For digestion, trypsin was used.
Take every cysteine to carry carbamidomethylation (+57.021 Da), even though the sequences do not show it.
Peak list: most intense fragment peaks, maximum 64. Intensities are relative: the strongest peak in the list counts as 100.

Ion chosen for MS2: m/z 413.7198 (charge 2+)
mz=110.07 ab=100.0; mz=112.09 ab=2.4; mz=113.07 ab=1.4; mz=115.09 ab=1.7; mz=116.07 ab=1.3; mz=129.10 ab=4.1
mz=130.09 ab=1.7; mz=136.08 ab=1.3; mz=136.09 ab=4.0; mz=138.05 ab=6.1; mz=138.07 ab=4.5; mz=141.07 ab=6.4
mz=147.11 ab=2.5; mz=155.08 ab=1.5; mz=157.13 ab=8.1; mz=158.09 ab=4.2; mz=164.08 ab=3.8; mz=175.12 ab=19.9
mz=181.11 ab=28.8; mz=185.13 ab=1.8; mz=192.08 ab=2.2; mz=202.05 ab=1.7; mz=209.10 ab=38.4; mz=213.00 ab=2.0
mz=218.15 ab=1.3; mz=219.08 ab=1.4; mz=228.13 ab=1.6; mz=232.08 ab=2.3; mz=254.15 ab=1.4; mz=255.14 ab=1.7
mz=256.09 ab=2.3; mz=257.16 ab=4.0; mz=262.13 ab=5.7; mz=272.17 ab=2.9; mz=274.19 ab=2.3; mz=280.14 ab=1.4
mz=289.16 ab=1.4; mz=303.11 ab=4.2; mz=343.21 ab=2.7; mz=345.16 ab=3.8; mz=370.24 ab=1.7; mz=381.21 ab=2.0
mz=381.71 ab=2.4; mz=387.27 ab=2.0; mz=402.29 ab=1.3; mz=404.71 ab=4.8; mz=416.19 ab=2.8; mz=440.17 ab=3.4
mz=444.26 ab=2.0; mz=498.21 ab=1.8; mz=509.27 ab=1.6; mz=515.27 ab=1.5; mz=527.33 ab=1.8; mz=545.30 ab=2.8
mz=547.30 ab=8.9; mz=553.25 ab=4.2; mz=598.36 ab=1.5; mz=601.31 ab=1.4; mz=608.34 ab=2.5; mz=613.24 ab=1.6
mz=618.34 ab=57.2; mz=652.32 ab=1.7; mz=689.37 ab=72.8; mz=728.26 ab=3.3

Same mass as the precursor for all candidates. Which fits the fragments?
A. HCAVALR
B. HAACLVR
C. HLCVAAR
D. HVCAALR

Option B.

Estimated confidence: 99%
Fragment matches: 110.07 imm. H | 112.09 imm. R-17 | 158.09 y1-17 | 175.12 y1 | 181.11 a2 | 209.10 b2 | 232.08 int(AC) | 257.16 y2-17 | 262.13 b3-18 | 274.19 y2 | 280.14 b3 | 303.11 int(AAC) | 345.16 int(ACL) | 370.24 y3-17 | 387.27 y3 | 404.71 precursor-18^2+ | 416.19 int(AACL) | 440.17 b4 | 547.30 y4 | 553.25 b5 | 601.31 y5-17 | 618.34 y5 | 652.32 b6 | 689.37 y6